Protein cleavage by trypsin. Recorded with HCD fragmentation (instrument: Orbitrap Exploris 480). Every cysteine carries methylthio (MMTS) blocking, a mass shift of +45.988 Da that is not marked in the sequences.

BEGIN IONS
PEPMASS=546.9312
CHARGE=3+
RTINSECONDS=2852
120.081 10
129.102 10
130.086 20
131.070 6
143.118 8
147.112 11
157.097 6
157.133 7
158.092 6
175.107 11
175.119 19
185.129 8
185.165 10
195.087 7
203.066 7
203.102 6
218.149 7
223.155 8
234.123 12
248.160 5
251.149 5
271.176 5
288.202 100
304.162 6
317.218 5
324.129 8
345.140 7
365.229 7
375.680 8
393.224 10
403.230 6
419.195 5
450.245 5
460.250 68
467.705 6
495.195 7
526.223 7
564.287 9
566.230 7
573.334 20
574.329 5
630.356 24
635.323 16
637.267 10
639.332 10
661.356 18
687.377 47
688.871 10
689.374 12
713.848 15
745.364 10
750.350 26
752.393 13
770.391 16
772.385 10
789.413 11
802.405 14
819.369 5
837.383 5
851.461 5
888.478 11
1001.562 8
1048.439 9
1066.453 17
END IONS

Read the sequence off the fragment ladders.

The precursor's neutral mass is 1637.772 Da, given m/z 546.9312 and charge 3+.

y ions read from the C-terminal end; the starting point is water plus a proton (19.018):
y1 175.119: +156.101 = R
y2 288.202: +113.083 = L/I
y3 403.230: +115.028 = D
y4 460.250: +57.020 = G
y5 573.334: +113.084 = L/I
y6 630.356: +57.022 = G
y7 687.377: +57.021 = G
y8 802.405: +115.028 = D
Beyond the last y ion, up to the whole peptide (MH+): 836.37 = unidentified residues

With a proton (1.007) as the starting point, the b ladder from the N-terminus reads:
b2 185.129: +184.122 = a gap consistent with A + L/I
b4 393.224: +208.095 = a gap consistent with A + H
b5 450.245: +57.021 = G
b(n) 564.287: +114.042 = a gap consistent with N, or G + G
b(n) 635.323: +71.036 = A
b(n) 750.350: +115.027 = D
b(n) 837.383: +87.033 = S
b(n) 1066.453: +229.070 = a gap consistent with D + N

Sequence with mass gaps: [184.122 Da][208.095 Da]G[114.042 Da]ADSDGGLGDLR. Each L may be isoleucine.

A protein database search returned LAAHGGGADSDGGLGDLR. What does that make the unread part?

184.122 = LA (calculated 184.121)
208.095 = AH (calculated 208.096)
114.042 = GG (calculated 114.043)
Calculated mass 1637.776 Da; observed 1637.772 Da.

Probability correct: 0.99
Peak annotations:
288.202 → y2
460.250 → y4
687.377 → y7
750.350 → b9
630.356 → y6
573.334 → y5
175.119 → y1
1066.453 → b13
635.323 → b8
802.405 → y8
393.224 → b4
564.287 → b7
1048.439 → b13-H2O
185.129 → b2
375.680 → b9++
157.133 → a2
365.229 → a4
203.066 → internal-DS
195.087 → internal-HG
467.705 → b11-H2O++
403.230 → y3
158.092 → y1-NH3
837.383 → b10
819.369 → b10-H2O
419.195 → b10++
450.245 → b5
271.176 → y2-NH3
Probable second peptide in the scan: TTEGHLLVQSEQVAK (3+), giving y1 147.112, b2 203.102, y2 218.149, y3 317.218, b5 526.223, b7 752.393, y7 789.413, b8 851.461, y8 888.478, y9 1001.562